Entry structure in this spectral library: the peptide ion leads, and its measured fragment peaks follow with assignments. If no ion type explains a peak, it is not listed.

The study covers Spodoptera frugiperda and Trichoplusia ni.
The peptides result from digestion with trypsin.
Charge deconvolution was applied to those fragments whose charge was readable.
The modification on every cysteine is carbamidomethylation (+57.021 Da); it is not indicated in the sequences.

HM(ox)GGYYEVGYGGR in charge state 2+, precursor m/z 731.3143
	110.072 (999) (immonium H)
	112.087 (37) (immonium R-NH3)
	136.076 (127) (immonium Y)
	158.092 (75) (y_1-NH3)
	175.119 (244) (y_1)
	221.103 (330) (b_2-CH4SO)
	272.134 (38) (y_3-NH3)
	285.102 (156) (b_2)
	289.161 (46) (y_3)
	509.247 (139) (y_5)
	608.319 (145) (y_6)
	737.354 (64) (y_7)
	900.423 (122) (y_8)
	1120.506 (99) (y_10)
	1177.528 (667) (y_11)
	1260.565 (469) (y_12-CH4SO)
Confidence: 99%